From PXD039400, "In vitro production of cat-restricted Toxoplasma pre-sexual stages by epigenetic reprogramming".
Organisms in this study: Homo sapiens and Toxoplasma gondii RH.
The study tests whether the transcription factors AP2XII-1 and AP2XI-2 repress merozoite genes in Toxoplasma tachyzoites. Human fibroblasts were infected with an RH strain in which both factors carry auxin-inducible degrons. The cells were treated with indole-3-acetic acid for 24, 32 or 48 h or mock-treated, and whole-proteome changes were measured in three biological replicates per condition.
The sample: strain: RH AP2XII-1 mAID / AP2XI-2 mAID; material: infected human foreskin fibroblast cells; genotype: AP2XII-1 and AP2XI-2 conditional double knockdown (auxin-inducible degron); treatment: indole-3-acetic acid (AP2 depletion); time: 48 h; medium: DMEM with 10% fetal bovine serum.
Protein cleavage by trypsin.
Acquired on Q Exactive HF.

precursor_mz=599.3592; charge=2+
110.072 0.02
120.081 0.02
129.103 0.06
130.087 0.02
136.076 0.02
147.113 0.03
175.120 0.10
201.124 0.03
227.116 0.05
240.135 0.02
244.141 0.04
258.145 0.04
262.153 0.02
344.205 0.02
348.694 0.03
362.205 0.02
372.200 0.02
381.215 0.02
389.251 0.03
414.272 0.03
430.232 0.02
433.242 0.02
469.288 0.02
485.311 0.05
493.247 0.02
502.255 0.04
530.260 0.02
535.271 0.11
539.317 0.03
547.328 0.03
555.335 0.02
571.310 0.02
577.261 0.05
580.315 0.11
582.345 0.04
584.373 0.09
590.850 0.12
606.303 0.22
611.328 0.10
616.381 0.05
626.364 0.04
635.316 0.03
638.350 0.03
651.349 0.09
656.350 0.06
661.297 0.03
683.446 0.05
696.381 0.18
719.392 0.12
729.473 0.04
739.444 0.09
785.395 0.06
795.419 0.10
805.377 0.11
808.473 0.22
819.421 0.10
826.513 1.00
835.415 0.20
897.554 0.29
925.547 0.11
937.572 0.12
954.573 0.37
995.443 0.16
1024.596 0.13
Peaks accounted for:
ion	m/z
y7	826.513
y8	954.573
b6	696.381
precursor-NH3++	590.850
y1	175.120
y4-NH3	485.311
b2-NH3	227.116
y5	616.381
b5	582.345
y6	729.473
b2	244.141
y9-NH3++	547.328
b6++	348.694
y3	389.251
b3	372.200
a3	344.205
Candidate sequences:
1. SRQPINIITR	very high
Modified residues: none
Molecular formula: C51H92N18O15
Monoisotopic mass: 1196.6990 Da
Share of listed intensity explained: 39%
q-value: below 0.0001
From protein: Eukaryotic translation initiation factor 3 subunit 7 (TGVEG_317720B, V4YY60)
Position in protein: 74-83
Observed mass: 1196.704 Da